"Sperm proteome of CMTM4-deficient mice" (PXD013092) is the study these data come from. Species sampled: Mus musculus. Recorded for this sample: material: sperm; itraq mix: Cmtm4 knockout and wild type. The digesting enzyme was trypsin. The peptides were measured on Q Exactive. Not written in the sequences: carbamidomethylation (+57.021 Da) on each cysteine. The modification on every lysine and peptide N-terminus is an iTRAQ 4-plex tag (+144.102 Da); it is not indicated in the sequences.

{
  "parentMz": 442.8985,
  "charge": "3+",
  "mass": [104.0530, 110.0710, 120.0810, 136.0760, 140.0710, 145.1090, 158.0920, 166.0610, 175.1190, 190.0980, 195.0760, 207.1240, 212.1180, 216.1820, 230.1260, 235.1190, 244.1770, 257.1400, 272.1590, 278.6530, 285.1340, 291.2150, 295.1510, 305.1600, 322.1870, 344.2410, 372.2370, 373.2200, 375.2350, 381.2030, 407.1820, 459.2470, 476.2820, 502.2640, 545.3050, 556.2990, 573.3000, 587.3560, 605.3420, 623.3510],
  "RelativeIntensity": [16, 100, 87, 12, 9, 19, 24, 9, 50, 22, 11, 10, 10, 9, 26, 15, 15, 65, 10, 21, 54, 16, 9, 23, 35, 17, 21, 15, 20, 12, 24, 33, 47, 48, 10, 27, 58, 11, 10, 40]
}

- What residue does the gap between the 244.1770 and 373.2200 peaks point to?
  gap=129.0430; residue=glutamate (E); residue mass=129.0426

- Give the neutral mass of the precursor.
  Take the m/z, subtract 1.00728, multiply what remains by 3, and you get 1325.674 Da.

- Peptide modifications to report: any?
  Negative.

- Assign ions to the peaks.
  120.0810 (Imm-F) | 573.3000 (b4) | 175.1190 (y1) | 502.2640 (b3) | 476.2820 (y4) | 623.3510 (y5) | 158.0920 (y1-NH3) | 375.2350 (y3) | 145.1090 (whole tag) | 104.0530 (Imm-M) | 244.1770 (b1) | 373.2200 (b2) | 545.3050 (a4) | 605.3420 (y5-H2O) | 216.1820 (a1)

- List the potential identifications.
  VEEAMFTSLR
Match probability: 99%

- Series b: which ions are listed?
  b1, b2, b3 and b4.

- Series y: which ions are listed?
  y1, y3, y4 and y5.

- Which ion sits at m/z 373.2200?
  The ion at m/z 373.2200 is b2, corresponding to the first 2 residues (VE), charge 1+.